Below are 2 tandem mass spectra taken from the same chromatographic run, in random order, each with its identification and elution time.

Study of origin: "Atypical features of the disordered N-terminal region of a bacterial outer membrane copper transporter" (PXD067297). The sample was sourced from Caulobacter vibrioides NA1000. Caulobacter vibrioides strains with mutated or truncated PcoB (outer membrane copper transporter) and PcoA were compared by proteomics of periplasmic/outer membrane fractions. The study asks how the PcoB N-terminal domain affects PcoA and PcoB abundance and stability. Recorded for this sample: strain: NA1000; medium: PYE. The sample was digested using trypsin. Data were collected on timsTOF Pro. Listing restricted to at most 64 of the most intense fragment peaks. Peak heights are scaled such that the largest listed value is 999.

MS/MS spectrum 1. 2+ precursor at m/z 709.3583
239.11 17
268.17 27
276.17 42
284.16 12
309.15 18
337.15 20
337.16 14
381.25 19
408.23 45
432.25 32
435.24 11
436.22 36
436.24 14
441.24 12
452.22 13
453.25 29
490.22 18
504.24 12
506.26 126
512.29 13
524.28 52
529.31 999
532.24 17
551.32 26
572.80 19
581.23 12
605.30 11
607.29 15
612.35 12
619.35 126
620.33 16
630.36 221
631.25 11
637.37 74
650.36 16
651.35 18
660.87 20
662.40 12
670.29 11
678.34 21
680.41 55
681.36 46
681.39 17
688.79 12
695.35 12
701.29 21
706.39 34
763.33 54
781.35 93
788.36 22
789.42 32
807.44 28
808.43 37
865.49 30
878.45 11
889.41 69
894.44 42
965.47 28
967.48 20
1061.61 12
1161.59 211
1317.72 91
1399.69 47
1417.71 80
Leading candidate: QQPVALC(triox)TPGVTR (prob. 90%)
Marked peaks:
b2-H2O	239.11
int(PVA)	268.17
y2	276.17
b3-NH3	337.15
int(PVAL)	381.25
y4	432.25
b4-H2O	435.24
b4-NH3	436.22
b4	453.25
y5-NH3	512.29
b5	524.28
y5	529.31
int(PVALC(triox))	532.24
y6-H2O	612.35
b6-H2O	619.35
y6	630.36
b6	637.37
y7-H2O	763.33
y7	781.35
b7	788.36
b8	889.41
y8	894.44
y9	965.47
y11	1161.59
precursor	1417.71
Elution time: 28.4 minutes

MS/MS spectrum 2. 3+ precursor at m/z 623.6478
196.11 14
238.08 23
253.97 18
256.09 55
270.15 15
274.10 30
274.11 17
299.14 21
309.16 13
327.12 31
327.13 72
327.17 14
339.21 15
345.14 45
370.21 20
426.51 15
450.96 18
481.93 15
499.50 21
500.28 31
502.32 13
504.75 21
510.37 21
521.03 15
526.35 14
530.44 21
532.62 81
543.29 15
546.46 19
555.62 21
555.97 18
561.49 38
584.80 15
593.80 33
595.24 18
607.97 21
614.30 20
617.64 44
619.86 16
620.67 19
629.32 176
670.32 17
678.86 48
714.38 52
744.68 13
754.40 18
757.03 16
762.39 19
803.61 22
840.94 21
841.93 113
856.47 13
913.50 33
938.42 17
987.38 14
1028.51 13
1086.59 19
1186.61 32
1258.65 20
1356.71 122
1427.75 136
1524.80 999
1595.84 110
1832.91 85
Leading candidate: GESAPAVATGDGVKEPLN(deam)R (prob. 95%)
Marked peaks:
b3-H2O	256.09
b3	274.10
b4-H2O	327.13
b4	345.14
y6-H2O++	370.21
y4	500.28
y10++	543.29
y11-H2O++	584.80
y11++	593.80
precursor-H2O+++	617.64
y5	629.32
y13++	678.86
y14++	714.38
y17++	841.93
y8	913.50
b11-H2O	938.42
y11	1186.61
y13	1356.71
y14	1427.75
y15	1524.80
y16	1595.84
Elution time: 22.1 minutes